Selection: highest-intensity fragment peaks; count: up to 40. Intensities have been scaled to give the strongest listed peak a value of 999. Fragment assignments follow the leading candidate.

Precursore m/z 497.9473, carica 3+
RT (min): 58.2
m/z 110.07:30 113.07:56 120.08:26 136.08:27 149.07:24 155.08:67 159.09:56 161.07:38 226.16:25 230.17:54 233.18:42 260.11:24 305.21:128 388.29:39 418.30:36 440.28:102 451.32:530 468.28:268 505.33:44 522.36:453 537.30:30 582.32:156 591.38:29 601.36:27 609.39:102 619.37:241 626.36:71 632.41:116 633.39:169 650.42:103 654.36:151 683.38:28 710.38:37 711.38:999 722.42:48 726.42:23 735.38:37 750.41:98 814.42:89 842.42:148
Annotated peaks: {"711.38": "b3", "451.32": "y1", "522.36": "y2", "468.28": "b1", "633.39": "y3-NH3", "654.36": "b2", "842.42": "b4", "305.21": "tag ion", "632.41": "y3-H2O", "650.42": "y3", "440.28": "a1", "814.42": "a4", "626.36": "a2", "159.09": "imm(W)", "505.33": "y2-NH3", "683.38": "a3", "136.08": "imm(Y)", "226.16": "y1++", "260.11": "int MQ"}
Plausible peptides:
1) (tmtpro)-YWGMQAK(tmtpro) (almost certain)
Elemental formula: C57[13C]14H108N12[15N]4O16S; Calculated monoisotopic mass: 1490.8201 Da; Error: -0.0 ppm; Share of listed intensity explained: 74%; Bond coverage: 6 of 6; Source protein: Membrane-associated phosphatidylinositol transfer protein 1 (Pitpnm1, Q5U2N3); Position in protein: 199-205; Taxon: Rattus norvegicus; Observed mass: 1490.820 Da

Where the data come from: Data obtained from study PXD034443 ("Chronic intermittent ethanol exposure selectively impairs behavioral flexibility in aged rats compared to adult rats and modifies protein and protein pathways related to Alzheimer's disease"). Derived from Rattus norvegicus. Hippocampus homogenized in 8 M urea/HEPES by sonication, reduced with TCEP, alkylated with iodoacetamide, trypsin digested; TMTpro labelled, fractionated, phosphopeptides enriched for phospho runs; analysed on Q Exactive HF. Experimental condition: material: hippocampus; time: aged (70 weeks old at start); tmt mix: ethanol gavage and water gavage rats; fraction: 18. The enzyme used for digestion was trypsin. Instrument used: Q Exactive HF.